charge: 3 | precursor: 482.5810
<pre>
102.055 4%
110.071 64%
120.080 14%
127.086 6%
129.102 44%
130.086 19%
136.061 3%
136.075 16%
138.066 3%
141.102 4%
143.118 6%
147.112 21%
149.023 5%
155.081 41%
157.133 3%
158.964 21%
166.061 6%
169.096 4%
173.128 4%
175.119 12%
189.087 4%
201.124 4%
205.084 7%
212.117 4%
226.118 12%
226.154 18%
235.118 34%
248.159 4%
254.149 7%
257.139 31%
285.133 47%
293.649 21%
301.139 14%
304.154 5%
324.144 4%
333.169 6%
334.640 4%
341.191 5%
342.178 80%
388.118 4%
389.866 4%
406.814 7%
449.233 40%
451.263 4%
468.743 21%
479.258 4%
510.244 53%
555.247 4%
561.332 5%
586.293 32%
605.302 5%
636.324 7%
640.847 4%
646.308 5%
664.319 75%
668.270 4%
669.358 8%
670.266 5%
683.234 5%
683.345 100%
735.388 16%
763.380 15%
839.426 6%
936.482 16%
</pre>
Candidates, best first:
  HFGPAPGVPHSNTK (99%)
PTMs: none
Theoretical neutral mass: 1444.7211 Da
Precursor mass error: +0.0 ppm
Matched intensity: 80%
Cleavages seen: 9 of 13
Observed mass: 1444.721 Da
Annotated peaks:
110.07: H immonium
120.08: F immonium
127.09: int. GP-CO
129.10: y1-H2O
130.09: y1-NH3
141.10: int. PA-CO
147.11: y1
155.08: int. GP
169.10: int. PA
226.12: int. GPA
235.12: int. PH
248.16: y2
254.15: int. PGV
257.14: a2
285.13: b2
293.65: y5++
304.15: b6++
324.14: b3-H2O
333.17: y6-H2O++
342.18: y6++
449.23: y4
468.74: y9++
510.24: b5
586.29: y5
636.32: a7
646.31: b7-H2O
664.32: b7
683.35: y6
735.39: a8
763.38: b8
839.43: y8
936.48: y9

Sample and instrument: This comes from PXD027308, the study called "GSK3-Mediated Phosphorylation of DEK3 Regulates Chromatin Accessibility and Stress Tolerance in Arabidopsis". The sample was obtained from Arabidopsis thaliana. Sample conditions: material: seedling nuclei; time: 10 days old; genotype: DEK3 T313A-GFP (phospho-null); treatment: GFP immunoprecipitation; extract: anti-GFP pull-down of cross-linked nuclear extract. Digested with trypsin. Instrument: Q Exactive (fragmentation by HCD).